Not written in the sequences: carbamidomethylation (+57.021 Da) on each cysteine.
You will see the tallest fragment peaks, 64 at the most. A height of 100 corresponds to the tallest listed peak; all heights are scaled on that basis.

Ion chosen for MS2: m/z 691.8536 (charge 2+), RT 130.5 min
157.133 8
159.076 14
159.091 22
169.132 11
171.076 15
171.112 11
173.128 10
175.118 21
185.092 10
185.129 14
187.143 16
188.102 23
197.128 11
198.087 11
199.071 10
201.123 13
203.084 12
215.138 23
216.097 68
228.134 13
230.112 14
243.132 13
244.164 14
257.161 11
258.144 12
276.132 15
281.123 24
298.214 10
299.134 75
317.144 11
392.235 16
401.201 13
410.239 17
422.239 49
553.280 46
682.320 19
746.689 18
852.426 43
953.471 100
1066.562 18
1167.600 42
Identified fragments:
| m/z | ion |
|---|---|
| 422.239 | y3 +FQK |
| 553.280 | y4 +M |
| 682.320 | y5 +E |
| 852.426 | y7 +GL |
| 953.471 | y8 +T |
| 1066.562 | y9 +I |
| 1167.600 | y10 +T |
| 216.097 | b2 +NT |
| 317.144 | b3 +T |
| 257.161 | y2-H2O |
| 258.144 | y2-NH3 |
| 198.087 | b2-H2O |
| 199.071 | b2-NH3 |
| 299.134 | b3-H2O |
| 188.102 | a2 |
| 159.076 | internal TG |
| 171.112 | internal GL |
| 187.143 | internal TI-CO |
| 197.128 | internal TI-H2O |
| 215.138 | internal TI |
| 243.132 | internal LE |
| 276.132 | internal FQ |
| 401.201 | internal TGLE |
ID: NTTITGLEMFQK (prob. 99%)
Molecular formula: C60H99N15O20S; Calculated monoisotopic mass: 1381.6912 Da; Intensity explained: 71%; Observed mass: 1381.693 Da; Order not shown by the fragments: N1-T2, G6-L7, F10-K12

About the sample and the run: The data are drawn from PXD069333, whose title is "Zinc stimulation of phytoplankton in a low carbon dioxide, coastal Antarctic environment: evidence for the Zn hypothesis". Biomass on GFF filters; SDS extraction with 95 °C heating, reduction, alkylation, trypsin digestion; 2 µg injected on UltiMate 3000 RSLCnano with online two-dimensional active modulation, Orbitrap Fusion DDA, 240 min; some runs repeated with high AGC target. Experimental condition: organism: marine phytoplankton community (marine metagenome); material: seawater particulate biomass on GFF filter; setting: coastal Antarctic surface ocean, shipboard incubation. The digest was prepared with trypsin. Instrument = Orbitrap Fusion.